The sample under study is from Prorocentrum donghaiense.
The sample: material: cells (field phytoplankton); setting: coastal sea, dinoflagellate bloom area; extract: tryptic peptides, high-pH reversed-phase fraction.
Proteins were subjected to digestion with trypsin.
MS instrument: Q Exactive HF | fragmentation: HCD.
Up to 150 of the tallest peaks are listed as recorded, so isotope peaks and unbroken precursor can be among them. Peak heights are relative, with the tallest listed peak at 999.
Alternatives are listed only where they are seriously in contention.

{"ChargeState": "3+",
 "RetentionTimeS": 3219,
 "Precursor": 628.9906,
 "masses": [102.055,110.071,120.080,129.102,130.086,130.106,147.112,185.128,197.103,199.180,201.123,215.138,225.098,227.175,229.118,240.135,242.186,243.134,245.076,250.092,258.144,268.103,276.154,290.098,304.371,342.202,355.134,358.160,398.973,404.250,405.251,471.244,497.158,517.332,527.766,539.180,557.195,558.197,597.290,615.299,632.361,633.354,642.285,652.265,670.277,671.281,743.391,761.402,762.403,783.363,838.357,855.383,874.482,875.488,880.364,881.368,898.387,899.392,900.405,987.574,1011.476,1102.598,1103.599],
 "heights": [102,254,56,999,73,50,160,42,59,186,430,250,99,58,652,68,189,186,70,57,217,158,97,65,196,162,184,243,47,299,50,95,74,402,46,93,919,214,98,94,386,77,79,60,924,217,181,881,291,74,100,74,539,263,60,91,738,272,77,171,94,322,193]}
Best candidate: (carb)-SHSSDILDLLEDLKEK [90%]
Modified residues: carbamylation on the N-terminus | Calculated mass: 1883.9476 Da | Mass error: +1.2 ppm | Explained intensity: 91% | Cleavages seen: 13 of 15
Explained peaks: 147.11: y1, 276.15: y2, 404.25: y3, 517.33: y4, 632.36: y5, 761.40: y6, 874.48: y7, 987.57: y8, 1102.60: y9, 268.10: b2, 355.13: b3, 557.20: b5, 670.28: b6, 783.36: b7, 898.39: b8, 1011.48: b9, 129.10: y1-H2O, 130.09: y1-NH3, 258.14: y2-H2O, 743.39: y6-H2O, 250.09: b2-H2O, 539.18: b5-H2O, 652.27: b6-H2O, 642.29: a6, 197.10: HS-CO internal, 199.18: IL-CO internal, 201.12: DI-CO internal, 215.14: LE-CO internal, 225.10: HS internal, 227.18: IL internal, 229.12: DI internal, 242.19: LK internal, 243.13: LE internal, 245.08: ED internal, 290.10: SSD internal, 342.20: DIL internal, 358.16: LED internal, 471.24: DLLE internal, 102.06: imm. E, 110.07: imm. H, 130.11: y1-H2O M+1, 405.25: y3 M+1, 558.20: b5 M+1, 671.28: b6 M+1, 762.40: y6 M+1, 875.49: y7 M+1, 899.39: b8 M+1, 1103.60: y9 M+1